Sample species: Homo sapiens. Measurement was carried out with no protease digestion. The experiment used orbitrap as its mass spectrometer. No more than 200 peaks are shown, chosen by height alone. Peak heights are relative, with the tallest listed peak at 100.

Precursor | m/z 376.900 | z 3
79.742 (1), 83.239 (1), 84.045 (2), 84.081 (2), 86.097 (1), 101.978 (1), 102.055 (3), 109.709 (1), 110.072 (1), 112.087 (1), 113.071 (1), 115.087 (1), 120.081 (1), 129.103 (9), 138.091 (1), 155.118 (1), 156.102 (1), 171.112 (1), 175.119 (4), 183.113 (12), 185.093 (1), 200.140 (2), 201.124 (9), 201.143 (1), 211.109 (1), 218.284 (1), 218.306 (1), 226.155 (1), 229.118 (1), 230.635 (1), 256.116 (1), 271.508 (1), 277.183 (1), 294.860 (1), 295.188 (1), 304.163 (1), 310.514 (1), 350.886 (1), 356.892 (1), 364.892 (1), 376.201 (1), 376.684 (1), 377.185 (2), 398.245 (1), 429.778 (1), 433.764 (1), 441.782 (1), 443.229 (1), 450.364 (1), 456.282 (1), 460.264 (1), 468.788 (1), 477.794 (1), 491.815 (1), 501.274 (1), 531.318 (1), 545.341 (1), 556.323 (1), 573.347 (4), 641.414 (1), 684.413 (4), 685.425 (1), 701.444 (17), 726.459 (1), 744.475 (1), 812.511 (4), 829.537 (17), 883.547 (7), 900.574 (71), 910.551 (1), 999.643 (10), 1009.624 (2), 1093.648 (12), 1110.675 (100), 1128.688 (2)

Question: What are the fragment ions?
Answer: 84.045 immonium E-H2O, 84.081 immonium K-NH3, 86.097 immonium L/I, 102.055 a1, 112.087 immonium R-NH3, 171.112 int. VA, 175.119 y1, 200.140 int. AK, 201.124 a2, 201.143 int. AK iso1, 211.109 b2-H2O, 229.118 b2, 230.635 y3++, 277.183 y6+++, 304.163 y2, 441.782 y7-H2O++, 460.264 y3, 468.788 b8-H2O++, 477.794 b8++, 491.815 y8-NH3++, 556.323 y4-NH3, 573.347 y4, 684.413 y5-NH3, 701.444 y5, 812.511 y6-NH3, 829.537 y6, 883.547 y7-NH3, 900.574 y7, 999.643 y8, 1128.688 precursor

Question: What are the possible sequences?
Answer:
1. EVAKKIRER, probability 0.99